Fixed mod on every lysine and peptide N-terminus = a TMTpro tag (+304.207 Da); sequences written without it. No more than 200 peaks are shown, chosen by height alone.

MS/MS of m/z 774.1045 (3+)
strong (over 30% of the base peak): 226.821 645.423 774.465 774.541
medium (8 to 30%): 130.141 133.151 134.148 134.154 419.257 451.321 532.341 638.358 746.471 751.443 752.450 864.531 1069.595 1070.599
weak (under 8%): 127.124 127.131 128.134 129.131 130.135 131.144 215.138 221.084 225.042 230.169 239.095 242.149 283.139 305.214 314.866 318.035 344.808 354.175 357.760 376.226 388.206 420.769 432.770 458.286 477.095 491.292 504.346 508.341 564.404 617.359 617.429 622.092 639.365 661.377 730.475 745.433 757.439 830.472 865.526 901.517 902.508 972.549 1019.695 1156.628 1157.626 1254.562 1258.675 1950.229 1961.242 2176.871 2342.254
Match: WFILQATSPAANVLETVR
Certainty: confident
Mods: only the fixed ones
Elemental formula: C101[13C]7H171N25[15N]2O29
Mass error: +0.2 ppm
Explained intensity: 31%
Order not fixed by the main ion series: Q5-T7, N12-V13, L14-R18
Marked peaks: 751.443 is b3; 1069.595 is y10; 134.148 is reporter; 133.151 is reporter; 752.450 is b3 iso1; 134.154 is reporter; 638.358 is b2; 130.141 is reporter; 864.531 is b4; 1070.599 is y10 iso1; 1156.628 is y11; 127.124 is reporter; 128.134 is reporter; 131.144 is reporter; 127.131 is reporter; 129.131 is reporter; 130.135 is reporter; 901.517 is y8; 305.214 is cleaved tag; 1157.626 is y11 iso1; 639.365 is b2 iso1; 617.359 is y5; 972.549 is y9; 865.526 is b4 iso1; 354.175 is int. PAAN; 830.472 is y7; 491.292 is b1

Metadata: Proteins were subjected to digestion with trypsin. Instrument for these spectra: Orbitrap Fusion Lumos.